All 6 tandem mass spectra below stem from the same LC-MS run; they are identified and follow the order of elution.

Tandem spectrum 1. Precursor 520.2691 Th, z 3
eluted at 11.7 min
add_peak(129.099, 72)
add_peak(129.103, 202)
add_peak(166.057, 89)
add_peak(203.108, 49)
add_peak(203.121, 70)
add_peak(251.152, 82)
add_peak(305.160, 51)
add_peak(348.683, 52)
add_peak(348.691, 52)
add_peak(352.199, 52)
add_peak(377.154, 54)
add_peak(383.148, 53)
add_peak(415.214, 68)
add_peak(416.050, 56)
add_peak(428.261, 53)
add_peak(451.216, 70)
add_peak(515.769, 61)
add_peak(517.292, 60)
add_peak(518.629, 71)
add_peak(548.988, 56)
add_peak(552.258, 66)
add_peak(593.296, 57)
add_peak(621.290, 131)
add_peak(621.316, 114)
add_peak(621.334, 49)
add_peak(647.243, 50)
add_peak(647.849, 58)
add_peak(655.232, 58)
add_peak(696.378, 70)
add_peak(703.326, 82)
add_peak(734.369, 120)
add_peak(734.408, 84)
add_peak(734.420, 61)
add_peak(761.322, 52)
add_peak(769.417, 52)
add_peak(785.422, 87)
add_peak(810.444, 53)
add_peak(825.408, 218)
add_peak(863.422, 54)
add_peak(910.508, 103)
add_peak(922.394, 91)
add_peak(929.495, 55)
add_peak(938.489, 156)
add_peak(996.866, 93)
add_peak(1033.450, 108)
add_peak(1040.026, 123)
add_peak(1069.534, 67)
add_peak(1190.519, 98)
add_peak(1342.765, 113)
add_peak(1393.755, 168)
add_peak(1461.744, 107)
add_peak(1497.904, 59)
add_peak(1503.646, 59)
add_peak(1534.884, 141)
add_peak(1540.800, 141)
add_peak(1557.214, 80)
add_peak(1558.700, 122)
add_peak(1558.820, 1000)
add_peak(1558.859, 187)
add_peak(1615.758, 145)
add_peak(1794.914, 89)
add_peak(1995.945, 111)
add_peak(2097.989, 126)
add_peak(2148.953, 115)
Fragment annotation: y(1) +M(ox) at 166.057 | y(5) at 621.290 | y(6) +I at 734.369 | y(7) +E at 863.422 | y(12) at 1461.744 | b(6) at 696.378 | b(6)(2+) at 348.691 | b(7) +E at 825.408 | b(8) +I at 938.489 | b(11)(2+) +NKN at 647.849 | b(12) +V at 1393.755 | a(8) at 910.508
Possible sequences:
  PLKNQDEINKNVM(ox)	almost certain, 99%
Chemical formula: C65H111N19O23S; Error: +2.2 ppm; Protein match: Protein TFG (TFG, Q92734); Residues whose order the peaks leave open: L2-D6, N9-N11

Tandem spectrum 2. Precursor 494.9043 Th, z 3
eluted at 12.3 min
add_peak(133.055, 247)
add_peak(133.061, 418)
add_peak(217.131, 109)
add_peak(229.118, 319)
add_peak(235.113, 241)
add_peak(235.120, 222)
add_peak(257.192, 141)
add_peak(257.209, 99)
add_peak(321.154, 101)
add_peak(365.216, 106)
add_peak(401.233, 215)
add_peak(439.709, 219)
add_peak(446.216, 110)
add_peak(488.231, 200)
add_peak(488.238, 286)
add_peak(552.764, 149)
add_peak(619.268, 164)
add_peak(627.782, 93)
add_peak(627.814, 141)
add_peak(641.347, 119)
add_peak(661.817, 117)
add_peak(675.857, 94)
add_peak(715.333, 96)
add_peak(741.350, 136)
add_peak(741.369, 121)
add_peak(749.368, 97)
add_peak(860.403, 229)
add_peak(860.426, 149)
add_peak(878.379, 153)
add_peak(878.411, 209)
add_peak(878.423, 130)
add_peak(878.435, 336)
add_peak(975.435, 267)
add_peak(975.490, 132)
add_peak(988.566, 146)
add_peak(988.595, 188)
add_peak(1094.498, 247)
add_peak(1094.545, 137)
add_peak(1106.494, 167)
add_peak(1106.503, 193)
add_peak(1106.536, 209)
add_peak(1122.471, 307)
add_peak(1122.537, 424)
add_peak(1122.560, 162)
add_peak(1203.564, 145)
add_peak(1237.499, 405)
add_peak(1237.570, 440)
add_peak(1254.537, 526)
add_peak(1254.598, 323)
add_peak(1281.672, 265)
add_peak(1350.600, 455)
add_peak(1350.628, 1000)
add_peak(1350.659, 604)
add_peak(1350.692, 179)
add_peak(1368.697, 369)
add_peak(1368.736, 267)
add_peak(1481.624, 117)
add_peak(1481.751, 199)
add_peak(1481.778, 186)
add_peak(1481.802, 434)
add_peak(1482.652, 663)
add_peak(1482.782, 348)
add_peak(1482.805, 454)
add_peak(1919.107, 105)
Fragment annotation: y(1) +N at 133.061 | y(10) at 1254.598 | y(10)(2+) at 627.782 | b(2) +ID at 229.118 | b(9) at 1106.536 | b(10) +P at 1203.564 | b(11) +F at 1350.659 | y(4)-18 at 488.231 | y(10)-17 at 1237.570 | y(10)-17(2+) at 619.268
Possible sequences:
  IDPHTQREEPFN	highly likely, 90%
Chemical formula: C64H95N19O22; Error: +0.8 ppm; Protein match: Carbohydrate sulfotransferase 11 (CHST11, Q9NPF2); Residues whose order the peaks leave open: I1-D2, P3-E9

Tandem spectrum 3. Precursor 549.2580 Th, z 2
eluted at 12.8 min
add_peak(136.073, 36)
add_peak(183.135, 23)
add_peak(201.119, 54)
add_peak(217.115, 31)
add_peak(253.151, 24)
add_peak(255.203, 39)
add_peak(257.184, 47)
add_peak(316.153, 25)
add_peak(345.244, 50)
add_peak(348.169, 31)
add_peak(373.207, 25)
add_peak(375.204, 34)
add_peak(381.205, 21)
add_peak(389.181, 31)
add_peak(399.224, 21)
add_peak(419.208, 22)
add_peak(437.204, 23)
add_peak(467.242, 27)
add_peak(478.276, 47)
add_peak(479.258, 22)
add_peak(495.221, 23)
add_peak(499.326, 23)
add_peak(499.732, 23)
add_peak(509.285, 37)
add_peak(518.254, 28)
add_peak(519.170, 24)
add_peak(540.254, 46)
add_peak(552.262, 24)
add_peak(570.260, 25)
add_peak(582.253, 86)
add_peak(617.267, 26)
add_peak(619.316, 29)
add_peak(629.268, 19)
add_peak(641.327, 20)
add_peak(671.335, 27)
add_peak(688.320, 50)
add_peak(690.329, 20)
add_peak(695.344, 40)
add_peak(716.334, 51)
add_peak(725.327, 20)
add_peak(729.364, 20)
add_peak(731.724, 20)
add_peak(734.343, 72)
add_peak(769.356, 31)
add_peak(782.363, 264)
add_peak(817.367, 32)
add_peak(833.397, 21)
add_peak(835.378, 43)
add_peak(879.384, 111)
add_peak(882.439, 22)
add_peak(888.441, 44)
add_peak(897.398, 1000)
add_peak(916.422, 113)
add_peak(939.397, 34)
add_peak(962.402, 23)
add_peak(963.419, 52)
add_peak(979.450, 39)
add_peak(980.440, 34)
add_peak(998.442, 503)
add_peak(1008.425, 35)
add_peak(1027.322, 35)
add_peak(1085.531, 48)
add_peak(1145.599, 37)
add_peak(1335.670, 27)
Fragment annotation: y(4) at 582.253 | y(5) +I at 695.344 | y(5)(2+) at 348.169 | y(6) +S at 782.363 | y(7) +D at 897.398 | y(8) +T at 998.442 | y(8)(2+) at 499.732 | b(2) +VT at 201.119 | b(3) +D at 316.153 | b(8) at 916.422 | y(7)-18 at 879.384 | y(8)-18 at 980.440 | b(7)-18 at 769.356 | a(8) at 888.441 | precursor-18(2+) at 540.254 | imm(Y) at 136.073
Possible sequences:
  VTDSIRDEY	highly likely, 90%
Chemical formula: C46H72N12O19; Error: -2.0 ppm; Protein match: Dynamin-1-like protein (DNM1L, O00429); Residues whose order the peaks leave open: R6-E8

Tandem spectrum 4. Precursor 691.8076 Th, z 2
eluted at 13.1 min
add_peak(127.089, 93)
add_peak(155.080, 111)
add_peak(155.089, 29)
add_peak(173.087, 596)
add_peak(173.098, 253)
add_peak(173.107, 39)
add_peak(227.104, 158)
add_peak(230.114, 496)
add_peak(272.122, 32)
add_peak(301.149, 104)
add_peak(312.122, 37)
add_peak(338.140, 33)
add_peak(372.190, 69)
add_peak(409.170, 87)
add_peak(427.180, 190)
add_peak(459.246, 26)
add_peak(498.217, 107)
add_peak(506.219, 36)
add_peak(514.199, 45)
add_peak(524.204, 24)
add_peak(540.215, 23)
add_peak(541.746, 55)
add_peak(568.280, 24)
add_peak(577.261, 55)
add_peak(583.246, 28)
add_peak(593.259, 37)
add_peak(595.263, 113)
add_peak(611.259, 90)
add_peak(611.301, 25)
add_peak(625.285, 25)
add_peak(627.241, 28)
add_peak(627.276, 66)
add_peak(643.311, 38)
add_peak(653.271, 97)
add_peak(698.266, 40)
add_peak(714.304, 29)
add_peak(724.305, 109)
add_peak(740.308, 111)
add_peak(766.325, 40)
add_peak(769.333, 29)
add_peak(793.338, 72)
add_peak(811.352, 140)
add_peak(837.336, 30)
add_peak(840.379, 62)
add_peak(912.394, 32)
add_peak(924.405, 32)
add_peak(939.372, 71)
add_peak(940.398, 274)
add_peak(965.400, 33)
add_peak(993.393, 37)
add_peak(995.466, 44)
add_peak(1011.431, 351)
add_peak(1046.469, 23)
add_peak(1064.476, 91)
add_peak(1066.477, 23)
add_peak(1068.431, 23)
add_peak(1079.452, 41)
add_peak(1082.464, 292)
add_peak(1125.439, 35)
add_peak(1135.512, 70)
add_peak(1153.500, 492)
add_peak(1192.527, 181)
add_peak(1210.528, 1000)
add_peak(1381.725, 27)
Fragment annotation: y(2) +PG at 173.087 | y(3) +G at 230.114 | y(4) +A at 301.149 | y(5) +A at 372.190 | y(8) +AEA at 643.311 | b(5) at 540.215 | b(6) +A at 611.259 | b(7) +E at 740.308 | b(8) +A at 811.352 | b(9) +E at 940.398 | b(10) +A at 1011.431 | b(11) +A at 1082.464 | b(12) +A at 1153.500 | b(13) +G at 1210.528 | y(2)-18 at 155.080 | y(8)-18 at 625.285 | b(6)-18 at 593.259 | b(8)-18 at 793.338 | b(10)-18 at 993.393 | b(11)-18 at 1064.476 | b(12)-18 at 1135.512 | b(13)-18 at 1192.527 | a(9) at 912.394 | internal PE at 227.104 | internal AEA at 272.122 | internal EPEA at 427.180 | internal PEAEA at 498.217 | internal PEPEAE at 653.271
Possible sequences:
  SPEPEAEAEAAAGPG	almost certain, 99%
Chemical formula: C57H87N15O25; Error: +0.6 ppm; Protein match: Sequestosome-1 (SQSTM1, Q13501); Residues whose order the peaks leave open: S1-E5, P14-G15

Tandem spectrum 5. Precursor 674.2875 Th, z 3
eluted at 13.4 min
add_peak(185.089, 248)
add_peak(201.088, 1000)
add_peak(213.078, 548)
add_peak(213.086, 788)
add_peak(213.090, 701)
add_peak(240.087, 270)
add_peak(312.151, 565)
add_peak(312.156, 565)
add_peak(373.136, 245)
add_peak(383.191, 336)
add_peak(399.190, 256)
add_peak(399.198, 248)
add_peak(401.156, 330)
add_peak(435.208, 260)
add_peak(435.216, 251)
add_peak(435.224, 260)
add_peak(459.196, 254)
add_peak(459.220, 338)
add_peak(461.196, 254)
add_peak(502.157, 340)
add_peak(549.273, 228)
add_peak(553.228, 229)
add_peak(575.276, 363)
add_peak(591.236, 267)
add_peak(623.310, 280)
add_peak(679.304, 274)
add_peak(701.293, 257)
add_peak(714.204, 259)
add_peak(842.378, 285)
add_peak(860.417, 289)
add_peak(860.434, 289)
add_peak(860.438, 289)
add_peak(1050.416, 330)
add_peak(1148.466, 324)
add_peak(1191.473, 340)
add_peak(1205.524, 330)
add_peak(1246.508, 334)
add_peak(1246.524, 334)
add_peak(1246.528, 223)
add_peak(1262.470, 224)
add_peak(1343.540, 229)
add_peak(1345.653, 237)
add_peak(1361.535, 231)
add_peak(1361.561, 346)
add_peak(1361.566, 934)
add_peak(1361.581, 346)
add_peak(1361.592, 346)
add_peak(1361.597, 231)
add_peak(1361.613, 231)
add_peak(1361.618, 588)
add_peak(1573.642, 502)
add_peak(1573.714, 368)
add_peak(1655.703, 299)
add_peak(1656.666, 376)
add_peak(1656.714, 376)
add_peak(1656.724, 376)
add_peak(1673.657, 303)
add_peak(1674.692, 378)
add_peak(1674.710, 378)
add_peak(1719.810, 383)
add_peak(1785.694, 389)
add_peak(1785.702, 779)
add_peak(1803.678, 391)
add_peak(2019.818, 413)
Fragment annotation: b(2) +DP at 213.086 | b(3) +V at 312.156 | b(4) +A at 383.191 | b(8) at 860.417 | b(12) at 1246.528 | b(13) +D at 1361.566 | b(15) +PD at 1573.642 | b(16) +T at 1674.692 | y(2)-17 at 201.088 | b(13)-18 at 1343.540 | b(16)-18 at 1656.666 | b(17)-18 at 1785.702 | a(2) at 185.089 | internal PACDD at 502.157
Possible sequences:
  DPVAGYKEPACDDPDTEQA	highly likely, 95%
Chemical formula: C84H125N21O35S; Error: +1.9 ppm; Protein match: Alpha-2-HS-glycoprotein (AHSG, P12763); Residues whose order the peaks leave open: D1-P2, G5-E8, P9-D12, P14-D15, E17-A19

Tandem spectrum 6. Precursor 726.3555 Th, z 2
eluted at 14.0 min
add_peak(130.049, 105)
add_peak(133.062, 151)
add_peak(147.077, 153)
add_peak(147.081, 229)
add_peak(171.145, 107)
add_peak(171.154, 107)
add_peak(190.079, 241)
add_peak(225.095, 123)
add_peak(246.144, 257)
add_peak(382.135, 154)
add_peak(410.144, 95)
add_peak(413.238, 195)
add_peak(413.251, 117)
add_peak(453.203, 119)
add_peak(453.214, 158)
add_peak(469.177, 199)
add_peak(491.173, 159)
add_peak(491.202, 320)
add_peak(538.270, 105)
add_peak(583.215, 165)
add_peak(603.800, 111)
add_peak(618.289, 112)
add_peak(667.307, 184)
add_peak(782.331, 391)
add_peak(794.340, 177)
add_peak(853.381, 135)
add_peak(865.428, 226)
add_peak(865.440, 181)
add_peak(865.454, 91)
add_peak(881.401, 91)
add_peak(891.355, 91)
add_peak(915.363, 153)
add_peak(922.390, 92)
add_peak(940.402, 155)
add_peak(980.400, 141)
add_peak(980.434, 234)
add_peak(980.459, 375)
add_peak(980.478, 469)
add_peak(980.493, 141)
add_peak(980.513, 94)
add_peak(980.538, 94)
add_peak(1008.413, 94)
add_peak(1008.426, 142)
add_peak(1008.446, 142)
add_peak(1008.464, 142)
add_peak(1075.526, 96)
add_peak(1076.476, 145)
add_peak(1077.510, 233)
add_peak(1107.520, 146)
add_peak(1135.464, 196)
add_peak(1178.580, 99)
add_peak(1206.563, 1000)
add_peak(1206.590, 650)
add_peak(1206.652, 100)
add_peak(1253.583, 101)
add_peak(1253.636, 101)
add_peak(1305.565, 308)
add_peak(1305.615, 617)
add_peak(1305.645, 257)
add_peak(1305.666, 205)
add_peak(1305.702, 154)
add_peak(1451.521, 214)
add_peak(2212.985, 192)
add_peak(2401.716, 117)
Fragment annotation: y(1) +Q at 147.077 | y(2) +V at 246.144 | y(7) at 853.381 | y(8) +S at 940.402 | y(11) +VDV at 1253.583 | b(4) at 413.238 | b(8) at 865.440 | b(9) +D at 980.459 | b(10) +P at 1077.510 | b(11) +E at 1206.563 | b(11)(2+) at 603.800 | b(12) +V at 1305.645 | y(1)-17 at 130.049 | y(8)-18 at 922.390 | y(11)-18(2+) at 618.289 | a(2) at 171.145 | a(11) at 1178.580 | internal HED at 382.135 | internal VSHE at 453.214
Possible sequences:
  VVVDVSHEDPEVQ	almost certain, 99%
Chemical formula: C62H98N16O24; Error: +1.7 ppm; Residues whose order the peaks leave open: V3-D4, H7-E8

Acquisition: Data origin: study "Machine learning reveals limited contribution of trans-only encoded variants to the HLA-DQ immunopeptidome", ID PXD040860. The biological material was derived from Homo sapiens. Sample details: run type: fraction series; strain: IHW09023; material: HLA-homozygous B lymphoblastoid cells; medium: RPMI with 15% fetal bovine serum and sodium pyruvate; extract: HLA-DQ-bound peptides (SPVL3 antibody affinity eluate); fraction: RP-HPLC fraction 17. The workflow contained no protease digestion step. The peptides were measured on TripleTOF 5600.